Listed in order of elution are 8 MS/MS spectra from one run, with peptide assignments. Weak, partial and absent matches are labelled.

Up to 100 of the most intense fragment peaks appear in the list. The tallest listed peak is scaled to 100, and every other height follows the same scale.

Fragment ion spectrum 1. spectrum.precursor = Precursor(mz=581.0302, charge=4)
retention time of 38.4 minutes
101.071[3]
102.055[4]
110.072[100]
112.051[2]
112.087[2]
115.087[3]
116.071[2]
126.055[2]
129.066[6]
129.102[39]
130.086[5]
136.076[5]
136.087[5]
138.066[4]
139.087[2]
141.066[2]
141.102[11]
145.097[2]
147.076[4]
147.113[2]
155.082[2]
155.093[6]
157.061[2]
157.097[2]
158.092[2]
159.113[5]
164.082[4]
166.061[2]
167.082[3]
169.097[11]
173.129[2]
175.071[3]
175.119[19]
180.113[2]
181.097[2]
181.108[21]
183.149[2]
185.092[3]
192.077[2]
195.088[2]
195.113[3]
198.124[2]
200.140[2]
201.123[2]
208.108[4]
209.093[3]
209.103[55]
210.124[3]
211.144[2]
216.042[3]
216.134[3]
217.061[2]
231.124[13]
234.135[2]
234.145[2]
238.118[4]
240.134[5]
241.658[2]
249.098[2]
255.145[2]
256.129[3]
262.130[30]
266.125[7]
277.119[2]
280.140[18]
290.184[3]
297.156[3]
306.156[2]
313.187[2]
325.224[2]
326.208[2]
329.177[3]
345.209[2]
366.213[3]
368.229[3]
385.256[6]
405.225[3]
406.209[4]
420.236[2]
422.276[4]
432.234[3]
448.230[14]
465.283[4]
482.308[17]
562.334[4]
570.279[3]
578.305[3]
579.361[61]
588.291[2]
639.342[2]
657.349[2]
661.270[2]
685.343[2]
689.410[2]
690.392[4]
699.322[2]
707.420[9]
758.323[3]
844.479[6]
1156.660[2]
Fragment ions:
m/z 175.12: y1 +R
m/z 385.26: y3 +PI
m/z 482.31: y4 +P
m/z 241.66: y4++
m/z 579.36: y5 +P
m/z 290.18: y5++
m/z 707.42: y6 +Q
m/z 844.48: y7 +H
m/z 1156.66: y10 +PSK
m/z 209.10: b2 +HA
m/z 280.14: b3 +A
m/z 448.23: b5 +PA
m/z 158.09: y1-NH3
m/z 368.23: y3-NH3
m/z 465.28: y4-NH3
m/z 562.33: y5-NH3
m/z 690.39: y6-NH3
m/z 262.13: b3-H2O
m/z 685.34: b8-H3PO4
m/z 181.11: a2
m/z 420.24: a5
m/z 141.10: int AP-CO
m/z 157.10: int PS-CO
m/z 167.08: int PS-H2O
m/z 169.10: int AP
m/z 183.15: int PI-CO
m/z 185.09: int PS
m/z 195.11: int PP
m/z 198.12: int KS-H2O
m/z 200.14: int AK
m/z 211.14: int PI
m/z 216.13: int KS
m/z 240.13: int AAP
m/z 266.13: int HQ
m/z 313.19: int PSK
m/z 578.31: int PSKHQ
m/z 101.07: imm(Q)
m/z 110.07: imm(H)
m/z 112.09: imm(R-NH3)
Possible peptides: {"HAAPAPS[Phospho]AKSS[Phospho]PSKHQPPPIR": "uncertain", "HAAPAPSAKS[Phospho]S[Phospho]PSKHQPPPIR": "outside chance", "HAAPAPS[Phospho]AKS[Phospho]SPSKHQPPPIR": "outside chance"}
The fragments leave the site open.
From protein: Dihydropyrimidinase-related protein 1 (Crmp1, P97427)

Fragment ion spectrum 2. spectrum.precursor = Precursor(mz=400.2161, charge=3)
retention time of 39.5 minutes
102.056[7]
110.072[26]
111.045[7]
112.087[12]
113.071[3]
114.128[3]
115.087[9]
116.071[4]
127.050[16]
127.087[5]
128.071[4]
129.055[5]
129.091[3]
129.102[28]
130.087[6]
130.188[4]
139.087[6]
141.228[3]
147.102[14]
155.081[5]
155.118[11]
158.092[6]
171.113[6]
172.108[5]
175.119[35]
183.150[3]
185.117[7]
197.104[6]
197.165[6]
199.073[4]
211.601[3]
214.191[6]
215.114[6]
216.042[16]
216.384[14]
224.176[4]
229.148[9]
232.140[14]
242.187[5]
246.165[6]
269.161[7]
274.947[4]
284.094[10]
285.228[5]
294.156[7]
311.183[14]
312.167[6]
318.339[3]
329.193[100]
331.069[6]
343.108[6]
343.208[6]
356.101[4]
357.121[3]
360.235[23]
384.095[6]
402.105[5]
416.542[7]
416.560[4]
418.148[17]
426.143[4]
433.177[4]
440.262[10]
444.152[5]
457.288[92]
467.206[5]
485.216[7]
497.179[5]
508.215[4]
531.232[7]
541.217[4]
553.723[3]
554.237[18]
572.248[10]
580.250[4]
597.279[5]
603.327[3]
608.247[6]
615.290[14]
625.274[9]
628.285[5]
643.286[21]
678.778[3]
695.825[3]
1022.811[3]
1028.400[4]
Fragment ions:
m/z 360.24: y3 +GRK
m/z 457.29: y4 +P
m/z 229.15: y4++
m/z 242.19: b2 +KL
m/z 485.22: b3 +Y[Phospho]
m/z 572.25: b4 +S
m/z 643.29: b5 +A
m/z 129.10: y1-H2O
m/z 130.09: y1-NH3
m/z 343.21: y3-NH3
m/z 172.11: y3-NH3++
m/z 440.26: y4-NH3
m/z 224.18: b2-H2O
m/z 467.21: b3-H2O
m/z 554.24: b4-H2O
m/z 625.27: b5-H2O
m/z 214.19: a2
m/z 615.29: a5
m/z 311.18: int PGR
m/z 384.10: int Y[Phospho]SA-H2O
m/z 402.11: int Y[Phospho]SA
m/z 426.14: int LY[Phospho]S-H2O
m/z 444.15: int LY[Phospho]S
m/z 112.09: imm(R-NH3)
m/z 216.04: imm(Y(ph))
Possible peptides: {"KLY[Phospho]SAVPGRK": "secure"}
Modifications: phosphorylation on Y3
Theoretical neutral mass: 1197.6271 Da
From protein: SH3 and multiple ankyrin repeat domains protein 3 (Shank3, Q4ACU6)

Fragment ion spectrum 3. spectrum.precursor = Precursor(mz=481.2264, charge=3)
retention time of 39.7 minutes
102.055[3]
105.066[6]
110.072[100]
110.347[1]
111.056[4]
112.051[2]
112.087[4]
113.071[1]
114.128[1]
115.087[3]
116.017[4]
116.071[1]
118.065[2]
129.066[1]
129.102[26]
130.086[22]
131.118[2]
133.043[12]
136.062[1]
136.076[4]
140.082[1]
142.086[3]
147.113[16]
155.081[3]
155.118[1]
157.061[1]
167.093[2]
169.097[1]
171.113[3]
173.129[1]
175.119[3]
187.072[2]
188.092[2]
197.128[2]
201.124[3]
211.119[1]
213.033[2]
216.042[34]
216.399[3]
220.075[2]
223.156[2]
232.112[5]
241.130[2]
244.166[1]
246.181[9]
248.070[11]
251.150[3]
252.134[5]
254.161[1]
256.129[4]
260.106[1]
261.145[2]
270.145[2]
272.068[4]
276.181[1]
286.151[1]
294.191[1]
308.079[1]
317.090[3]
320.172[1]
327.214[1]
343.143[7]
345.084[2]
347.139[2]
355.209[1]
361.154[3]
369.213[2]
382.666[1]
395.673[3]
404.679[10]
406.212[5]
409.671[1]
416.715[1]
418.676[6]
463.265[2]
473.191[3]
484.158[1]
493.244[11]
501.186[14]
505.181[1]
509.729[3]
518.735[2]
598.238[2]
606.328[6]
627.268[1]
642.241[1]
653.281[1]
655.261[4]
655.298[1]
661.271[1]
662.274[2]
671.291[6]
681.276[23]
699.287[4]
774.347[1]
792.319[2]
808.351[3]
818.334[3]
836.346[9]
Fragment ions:
m/z 147.11: y1 +K
m/z 246.18: y2 +V
m/z 406.21: y3 +C[Carbamidomethyl]
m/z 493.24: y4 +S
m/z 606.33: y5 +L
m/z 345.08: b2 +Y[Phospho]T
m/z 501.19: b3 +R
m/z 598.24: b4 +P
m/z 699.29: b5 +T
m/z 836.35: b6 +H
m/z 418.68: b6++
m/z 518.74: b8++ +LS
m/z 129.10: y1-H2O
m/z 130.09: y1-NH3
m/z 484.16: b3-NH3
m/z 681.28: b5-H2O
m/z 818.33: b6-H2O
m/z 409.67: b6-H2O++
m/z 509.73: b8-H2O++
m/z 216.04: a1
m/z 317.09: a2
m/z 473.19: a3
m/z 671.29: a5
m/z 808.35: a6
m/z 173.13: int LS-CO
m/z 201.12: int LS
m/z 220.08: int SC[Carbamidomethyl]-CO
m/z 223.16: int HL-CO
m/z 232.11: int C[Carbamidomethyl]V-CO
m/z 248.07: int SC[Carbamidomethyl]
m/z 251.15: int HL
m/z 254.16: int RP
m/z 260.11: int C[Carbamidomethyl]V
m/z 343.14: int LSC[Carbamidomethyl]-H2O
m/z 347.14: int SC[Carbamidomethyl]V
m/z 355.21: int TRP
m/z 361.15: int LSC[Carbamidomethyl]
m/z 110.07: imm(H)
m/z 112.09: imm(R-NH3)
m/z 133.04: imm(C(cam))
m/z 136.08: imm(Y)
Possible peptides: {"Y[Phospho]TRPTHLSC[Carbamidomethyl]VK": "secure"}
Modifications: phosphorylation on Y1 and carbamidomethylation on C9
Theoretical neutral mass: 1440.6585 Da
From protein: Microtubule-associated protein 2 (Map2, P20357)

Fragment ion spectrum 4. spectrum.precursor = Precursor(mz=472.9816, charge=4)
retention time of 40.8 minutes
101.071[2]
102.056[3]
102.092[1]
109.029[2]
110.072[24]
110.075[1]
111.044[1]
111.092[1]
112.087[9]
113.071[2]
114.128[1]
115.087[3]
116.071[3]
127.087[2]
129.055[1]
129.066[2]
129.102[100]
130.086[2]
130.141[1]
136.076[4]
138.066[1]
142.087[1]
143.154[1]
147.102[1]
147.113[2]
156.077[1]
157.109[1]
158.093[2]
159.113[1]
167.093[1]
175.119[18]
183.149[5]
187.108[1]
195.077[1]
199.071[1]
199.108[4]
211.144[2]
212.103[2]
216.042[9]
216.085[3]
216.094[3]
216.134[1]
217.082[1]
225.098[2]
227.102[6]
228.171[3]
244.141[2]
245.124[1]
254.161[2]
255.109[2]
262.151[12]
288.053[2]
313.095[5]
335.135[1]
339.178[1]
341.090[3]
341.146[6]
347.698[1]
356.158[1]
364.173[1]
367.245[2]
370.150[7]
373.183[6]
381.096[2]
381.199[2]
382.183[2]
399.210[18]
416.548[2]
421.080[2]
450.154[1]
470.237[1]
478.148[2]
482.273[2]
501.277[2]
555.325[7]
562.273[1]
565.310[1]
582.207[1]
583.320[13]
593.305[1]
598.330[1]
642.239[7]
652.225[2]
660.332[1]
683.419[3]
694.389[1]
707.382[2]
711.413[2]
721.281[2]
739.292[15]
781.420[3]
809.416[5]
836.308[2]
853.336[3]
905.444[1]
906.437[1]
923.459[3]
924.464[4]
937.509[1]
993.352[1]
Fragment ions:
m/z 175.12: y1 +R
m/z 262.15: y2 +S
m/z 399.21: y3 +H
m/z 642.24: y4 +Y[Phospho]
m/z 739.29: y5 +P
m/z 370.15: y5++
m/z 853.34: y6 +N
m/z 228.17: b2 +VK
m/z 157.11: y1-H2O
m/z 158.09: y1-NH3
m/z 244.14: y2-H2O
m/z 245.12: y2-NH3
m/z 381.20: y3-H2O
m/z 382.18: y3-NH3
m/z 721.28: y5-H2O
m/z 836.31: y6-NH3
m/z 211.14: b2-NH3
m/z 583.32: b5-NH3
m/z 341.15: int PEN
m/z 367.25: int RPL
m/z 373.18: int TDR
m/z 470.24: int TDRP
m/z 478.15: int PY[Phospho]H
m/z 482.27: int DRPL
m/z 501.28: int KTDR
m/z 102.06: imm(E)
m/z 110.07: imm(H)
m/z 112.09: imm(R-NH3)
m/z 136.08: imm(Y)
m/z 216.04: imm(Y(ph))
Possible peptides: {"VKTDRPLPENPY[Phospho]HSR": "secure"}
Modifications: phosphorylation on Y12
Theoretical neutral mass: 1887.8993 Da
From protein: NADH dehydrogenase [ubiquinone] 1 alpha subcomplex subunit 8 (Ndufa8, Q9DCJ5)

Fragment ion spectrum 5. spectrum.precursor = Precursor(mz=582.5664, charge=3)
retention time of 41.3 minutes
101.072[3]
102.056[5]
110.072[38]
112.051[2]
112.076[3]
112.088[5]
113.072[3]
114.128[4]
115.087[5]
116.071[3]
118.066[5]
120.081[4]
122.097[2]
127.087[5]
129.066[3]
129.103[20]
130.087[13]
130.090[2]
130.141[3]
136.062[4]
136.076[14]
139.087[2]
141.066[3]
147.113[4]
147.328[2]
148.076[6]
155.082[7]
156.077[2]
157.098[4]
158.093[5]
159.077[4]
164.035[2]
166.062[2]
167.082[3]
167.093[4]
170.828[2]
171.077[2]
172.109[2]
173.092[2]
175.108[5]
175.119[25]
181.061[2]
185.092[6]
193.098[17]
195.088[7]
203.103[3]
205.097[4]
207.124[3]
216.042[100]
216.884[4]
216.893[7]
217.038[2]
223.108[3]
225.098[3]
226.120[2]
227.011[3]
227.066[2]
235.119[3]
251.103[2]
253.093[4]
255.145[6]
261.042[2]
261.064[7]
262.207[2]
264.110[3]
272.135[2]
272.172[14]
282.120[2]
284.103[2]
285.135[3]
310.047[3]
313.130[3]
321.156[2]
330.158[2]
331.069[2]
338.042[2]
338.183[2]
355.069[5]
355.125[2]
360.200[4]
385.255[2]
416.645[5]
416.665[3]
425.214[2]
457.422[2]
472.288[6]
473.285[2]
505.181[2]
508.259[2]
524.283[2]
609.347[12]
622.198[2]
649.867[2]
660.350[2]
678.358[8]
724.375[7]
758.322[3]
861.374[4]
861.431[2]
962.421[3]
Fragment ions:
m/z 175.12: y1 +R
m/z 272.17: y2 +P
m/z 385.26: y3 +L
m/z 472.29: y4 +S
m/z 609.35: y5 +H
m/z 724.38: y6 +D
m/z 861.43: y7 +H
m/z 508.26: y9++ +GP
m/z 158.09: y1-NH3
m/z 255.15: y2-NH3
m/z 355.07: b2-NH3
m/z 216.04: a1
m/z 127.09: int GP-CO
m/z 155.08: int GP
m/z 207.12: int PH-CO
m/z 225.10: int HS
m/z 235.12: int PH
m/z 253.09: int HD
m/z 338.18: int HSL
m/z 101.07: imm(Q)
m/z 102.06: imm(E)
m/z 110.07: imm(H)
m/z 112.09: imm(R-NH3)
m/z 136.08: imm(Y)
Possible peptides: {"Y[Phospho]QDEDGPHDHSLPR": "secure"}
Modifications: phosphorylation on Y1
Theoretical neutral mass: 1744.6842 Da
From protein: Disks large homolog 2 (Dlg2, Q91XM9)

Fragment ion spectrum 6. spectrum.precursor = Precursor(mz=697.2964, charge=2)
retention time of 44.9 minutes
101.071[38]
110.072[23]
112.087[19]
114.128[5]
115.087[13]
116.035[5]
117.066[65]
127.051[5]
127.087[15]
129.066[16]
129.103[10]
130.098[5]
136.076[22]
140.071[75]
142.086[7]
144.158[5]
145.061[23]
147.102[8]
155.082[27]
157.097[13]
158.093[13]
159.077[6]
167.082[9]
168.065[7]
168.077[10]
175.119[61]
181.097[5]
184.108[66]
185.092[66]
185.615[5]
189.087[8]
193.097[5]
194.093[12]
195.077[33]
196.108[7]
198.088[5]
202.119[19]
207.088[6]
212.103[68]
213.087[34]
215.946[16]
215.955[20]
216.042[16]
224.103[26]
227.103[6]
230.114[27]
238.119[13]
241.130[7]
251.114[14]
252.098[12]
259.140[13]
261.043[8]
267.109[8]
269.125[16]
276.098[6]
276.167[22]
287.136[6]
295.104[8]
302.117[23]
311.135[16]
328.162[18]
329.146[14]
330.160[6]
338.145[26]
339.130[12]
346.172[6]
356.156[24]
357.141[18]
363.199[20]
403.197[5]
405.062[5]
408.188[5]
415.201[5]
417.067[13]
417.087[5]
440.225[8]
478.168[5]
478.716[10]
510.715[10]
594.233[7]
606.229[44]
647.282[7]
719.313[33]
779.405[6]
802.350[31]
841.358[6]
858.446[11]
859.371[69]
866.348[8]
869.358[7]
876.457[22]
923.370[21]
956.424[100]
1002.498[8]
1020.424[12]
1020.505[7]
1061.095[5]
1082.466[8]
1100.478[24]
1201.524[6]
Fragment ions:
m/z 175.12: y1 +R
m/z 276.17: y2 +T
m/z 363.20: y3 +S
m/z 606.23: y4 +Y[Phospho]
m/z 719.31: y5 +I
m/z 866.35: y6 +M[Oxidation]
m/z 923.37: y7 +G
m/z 1020.42: y8 +P
m/z 510.72: y8++
m/z 230.11: b2 +QT
m/z 287.14: b3 +G
m/z 158.09: y1-NH3
m/z 346.17: y3-NH3
m/z 802.35: y6-CH4SO
m/z 859.37: y7-CH4SO
m/z 956.42: y8-CH4SO
m/z 478.72: y8-CH4SO++
m/z 1100.48: y10-CH4SO
m/z 1201.52: y11-CH4SO
m/z 212.10: b2-H2O
m/z 213.09: b2-NH3
m/z 269.13: b3-H2O
m/z 356.16: b4-H2O
m/z 357.14: b4-NH3
m/z 101.07: a1
m/z 202.12: a2
m/z 259.14: a3
m/z 302.12: int PGM[Oxidation]
m/z 415.20: int PGM[Oxidation]I
m/z 112.09: imm(R-NH3)
m/z 136.08: imm(Y)
m/z 216.04: imm(Y(ph))
Possible peptides: {"QTGSPGM[Oxidation]IY[Phospho]STR": "secure"}
Modifications: oxidation on M7 and phosphorylation on Y9
Theoretical neutral mass: 1392.5745 Da
From protein: Voltage-gated potassium channel subunit beta-2 (Kcnab2, P62482)

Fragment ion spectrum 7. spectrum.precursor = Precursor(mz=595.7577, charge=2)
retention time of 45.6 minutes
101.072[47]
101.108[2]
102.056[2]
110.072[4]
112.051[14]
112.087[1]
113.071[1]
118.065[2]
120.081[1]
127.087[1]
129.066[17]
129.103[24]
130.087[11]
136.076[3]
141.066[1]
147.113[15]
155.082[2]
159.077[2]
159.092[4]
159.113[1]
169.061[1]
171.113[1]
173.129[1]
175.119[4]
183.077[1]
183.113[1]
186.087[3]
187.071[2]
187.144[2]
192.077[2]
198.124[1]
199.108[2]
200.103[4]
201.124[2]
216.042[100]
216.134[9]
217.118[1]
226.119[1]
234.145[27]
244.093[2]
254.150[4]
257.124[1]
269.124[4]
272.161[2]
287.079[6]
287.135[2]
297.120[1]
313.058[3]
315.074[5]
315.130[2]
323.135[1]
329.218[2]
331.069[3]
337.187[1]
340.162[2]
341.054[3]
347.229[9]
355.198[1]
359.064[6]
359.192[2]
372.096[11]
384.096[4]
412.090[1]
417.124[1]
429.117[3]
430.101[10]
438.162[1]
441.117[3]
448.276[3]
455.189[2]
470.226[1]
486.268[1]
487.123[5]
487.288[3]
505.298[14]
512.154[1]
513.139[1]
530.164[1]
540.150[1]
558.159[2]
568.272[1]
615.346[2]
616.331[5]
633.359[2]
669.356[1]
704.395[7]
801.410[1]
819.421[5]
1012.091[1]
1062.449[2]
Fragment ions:
m/z 147.11: y1 +K
m/z 234.15: y2 +S
m/z 347.23: y3 +L
m/z 448.28: y4 +T
m/z 505.30: y5 +G
m/z 633.36: y6 +Q
m/z 704.40: y7 +A
m/z 819.42: y8 +D
m/z 1062.45: y9 +Y[Phospho]
m/z 129.07: b2 +GA
m/z 372.10: b3 +Y[Phospho]
m/z 487.12: b4 +D
m/z 558.16: b5 +A
m/z 129.10: y1-H2O
m/z 130.09: y1-NH3
m/z 216.13: y2-H2O
m/z 217.12: y2-NH3
m/z 329.22: y3-H2O
m/z 487.29: y5-H2O
m/z 615.35: y6-H2O
m/z 616.33: y6-NH3
m/z 801.41: y8-H2O
m/z 540.15: b5-H2O
m/z 101.07: a2
m/z 530.16: a5
m/z 141.07: int GT-H2O
m/z 159.08: int GT
m/z 173.13: int LS-CO
m/z 183.11: int LS-H2O
m/z 186.09: int QG
m/z 187.07: int DA
m/z 200.10: int AQ
m/z 201.12: int LS
m/z 254.15: int GTL-H2O
m/z 257.12: int AQG
m/z 269.12: int QGT-H2O
m/z 272.16: int GTL
m/z 287.08: int AY[Phospho]-CO
m/z 287.14: int QGT
m/z 315.07: int AY[Phospho]
m/z 315.13: int DAQ
m/z 331.07: int Y[Phospho]D-CO
m/z 359.06: int Y[Phospho]D
m/z 359.19: int GTLS
m/z 430.10: int AY[Phospho]D
m/z 101.11: imm(K)
m/z 136.08: imm(Y)
m/z 216.04: imm(Y(ph))
Possible peptides: {"GAY[Phospho]DAQGTLSK": "secure"}
Modifications: phosphorylation on Y3
Theoretical neutral mass: 1189.5016 Da

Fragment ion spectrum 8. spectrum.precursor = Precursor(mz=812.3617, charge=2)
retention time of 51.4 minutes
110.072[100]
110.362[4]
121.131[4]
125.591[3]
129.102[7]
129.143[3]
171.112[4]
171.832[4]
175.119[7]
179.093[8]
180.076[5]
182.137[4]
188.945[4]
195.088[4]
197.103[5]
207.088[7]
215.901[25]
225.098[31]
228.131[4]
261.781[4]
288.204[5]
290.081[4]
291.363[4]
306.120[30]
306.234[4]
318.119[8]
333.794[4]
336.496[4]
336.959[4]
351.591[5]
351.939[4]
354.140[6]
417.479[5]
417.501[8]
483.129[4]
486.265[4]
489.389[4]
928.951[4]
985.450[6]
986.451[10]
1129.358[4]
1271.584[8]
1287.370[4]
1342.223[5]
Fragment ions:
m/z 175.12: y1 +R
m/z 288.20: y2 +L
m/z 985.45: y8
m/z 225.10: b2 +HS
m/z 354.14: b3 +E
m/z 207.09: b2-H2O
m/z 197.10: a2
m/z 110.07: imm(H)
Possible peptides: {"HSEPSTPTQY[Phospho]GALR": "favoured", "HSEPSTPT[Phospho]QYGALR": "outside chance"}
The fragments leave the site open.
From protein: Disks large-associated protein 2 (Dlgap2, Q8BJ42)

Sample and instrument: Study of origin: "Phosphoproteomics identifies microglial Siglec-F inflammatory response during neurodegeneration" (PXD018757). The biological source of the sample is Mus musculus. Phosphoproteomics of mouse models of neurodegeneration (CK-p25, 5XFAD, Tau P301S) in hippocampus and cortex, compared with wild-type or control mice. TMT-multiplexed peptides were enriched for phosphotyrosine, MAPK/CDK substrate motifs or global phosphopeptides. Experimental condition: method: TMT labelled, phosphopeptide enrichment, LC-MS/MS; extract: phosphotyrosine enrichment. The protease used was trypsin. These are HCD spectra.